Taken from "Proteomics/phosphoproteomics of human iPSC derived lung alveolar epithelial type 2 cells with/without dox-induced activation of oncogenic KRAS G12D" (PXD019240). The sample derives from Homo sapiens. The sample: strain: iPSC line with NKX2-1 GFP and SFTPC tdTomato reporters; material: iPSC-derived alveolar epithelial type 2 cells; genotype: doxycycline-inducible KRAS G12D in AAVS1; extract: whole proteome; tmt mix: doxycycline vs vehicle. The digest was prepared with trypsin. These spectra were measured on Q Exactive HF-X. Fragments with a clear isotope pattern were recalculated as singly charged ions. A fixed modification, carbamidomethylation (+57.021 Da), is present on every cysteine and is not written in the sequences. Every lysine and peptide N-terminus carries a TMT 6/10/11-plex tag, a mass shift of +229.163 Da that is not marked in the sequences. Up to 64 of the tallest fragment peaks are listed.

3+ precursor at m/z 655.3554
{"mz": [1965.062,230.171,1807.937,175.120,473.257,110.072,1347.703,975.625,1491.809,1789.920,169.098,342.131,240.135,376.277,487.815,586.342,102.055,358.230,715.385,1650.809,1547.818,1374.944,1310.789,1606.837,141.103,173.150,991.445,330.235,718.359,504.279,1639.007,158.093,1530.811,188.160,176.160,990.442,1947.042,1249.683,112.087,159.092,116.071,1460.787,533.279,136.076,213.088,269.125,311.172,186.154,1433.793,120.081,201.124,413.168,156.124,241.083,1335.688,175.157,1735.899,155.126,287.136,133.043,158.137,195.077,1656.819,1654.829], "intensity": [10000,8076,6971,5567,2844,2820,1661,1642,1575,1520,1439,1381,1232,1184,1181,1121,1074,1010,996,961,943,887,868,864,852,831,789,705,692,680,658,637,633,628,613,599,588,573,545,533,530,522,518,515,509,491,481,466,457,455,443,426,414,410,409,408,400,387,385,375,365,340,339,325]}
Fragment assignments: 175.120: y_1 | 504.279: y_4 | 487.815: y_6^2 | 1249.683: y_8 | 1491.809: y_10 | 1606.837: y_11 | 358.230: b_1 | 473.257: b_2 | 586.342: b_3 | 715.385: b_4 | 990.442: b_6 | 1347.703: b_7 | 1460.787: b_8 | 1547.818: b_9 | 158.093: y_1-17 | 287.136: y_2-17 | 330.235: a_1 | 102.055: imm(E) | 112.087: imm(R-17) | 133.043: imm(C(cam)) | 230.171: intact tag
Interpretation: QDLECDKISLER (near certain, 99%)
Mods: only the fixed ones
Formula: C77[13C]8H144N20[15N]2O28S
Monoisotopic mass: 1963.0450 Da
Mass error: -0.3 ppm
Intensity explained: 41%
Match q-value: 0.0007
Observed mass: 1963.044 Da
Order not fixed by the main ion series: C5-D6, L10-E11